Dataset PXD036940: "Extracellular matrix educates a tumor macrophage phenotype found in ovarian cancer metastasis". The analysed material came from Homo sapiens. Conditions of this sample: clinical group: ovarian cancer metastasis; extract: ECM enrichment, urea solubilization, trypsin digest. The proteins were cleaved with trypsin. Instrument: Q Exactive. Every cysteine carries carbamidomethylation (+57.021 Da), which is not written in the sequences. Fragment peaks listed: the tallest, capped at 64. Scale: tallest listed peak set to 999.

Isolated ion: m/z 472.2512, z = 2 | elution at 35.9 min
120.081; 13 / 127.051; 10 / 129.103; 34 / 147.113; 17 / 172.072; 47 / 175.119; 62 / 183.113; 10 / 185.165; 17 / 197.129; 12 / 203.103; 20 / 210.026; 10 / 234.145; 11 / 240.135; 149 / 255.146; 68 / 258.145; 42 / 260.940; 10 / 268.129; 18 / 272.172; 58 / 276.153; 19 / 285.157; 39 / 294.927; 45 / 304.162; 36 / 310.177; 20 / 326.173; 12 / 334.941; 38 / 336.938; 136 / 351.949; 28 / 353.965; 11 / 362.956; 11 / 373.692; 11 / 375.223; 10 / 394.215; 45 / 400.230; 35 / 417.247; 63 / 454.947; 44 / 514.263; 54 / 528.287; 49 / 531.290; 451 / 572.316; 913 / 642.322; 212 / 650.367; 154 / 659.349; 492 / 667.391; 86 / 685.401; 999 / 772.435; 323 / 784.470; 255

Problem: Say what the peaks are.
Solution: y1 = 175.12; y2 = 304.16; y3 = 417.25; y4 = 531.29; y5 = 659.35; y6 = 772.44; b2 = 172.07; b3 = 285.16; y4-NH3 = 514.26; y5-NH3 = 642.32; b3-NH3 = 268.13

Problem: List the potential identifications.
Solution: GNLQNLER (99%)

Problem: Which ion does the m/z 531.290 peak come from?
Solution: The peak at m/z 531.290 is assigned to y4, which represents the last 4 residues (NLER), charge 1+.

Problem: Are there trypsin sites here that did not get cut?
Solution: None were missed.

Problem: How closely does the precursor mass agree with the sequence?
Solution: -0.5 ppm, based on a calculated m/z of 472.2514.

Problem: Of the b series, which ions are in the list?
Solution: b2 and b3.